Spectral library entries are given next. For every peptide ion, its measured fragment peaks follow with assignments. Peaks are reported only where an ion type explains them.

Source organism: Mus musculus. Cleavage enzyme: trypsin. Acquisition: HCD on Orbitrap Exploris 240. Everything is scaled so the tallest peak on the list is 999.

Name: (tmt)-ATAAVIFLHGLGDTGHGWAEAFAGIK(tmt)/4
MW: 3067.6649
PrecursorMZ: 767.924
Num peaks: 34
110.071 999 imm H
120.081 707 imm F
159.091 129 imm W
195.087 93 internal-HG
230.169 227 tag ion
376.275 608 y1
473.292 55 b3
489.360 164 y2
544.329 274 b4
546.381 548 y3
577.351 107 b9²⁺
597.664 92 b16³⁺
605.860 202 b10²⁺
616.670 210 b17³⁺
617.418 564 y4
643.397 661 b5
662.403 75 b11²⁺
678.695 56 b18³⁺
702.372 83 b19³⁺
745.390 86 b20³⁺
748.427 162 b13²⁺
756.481 659 b6
764.486 432 y5
818.458 118 b15-H2O²⁺
827.461 236 b15²⁺
835.523 289 y6
903.549 457 b7
924.501 118 b17²⁺
964.566 169 y7
1016.633 290 b8
1027.025 52 y18²⁺
1035.605 187 y8
1221.678 50 y9
1278.705 97 y10
Match probability: 0.99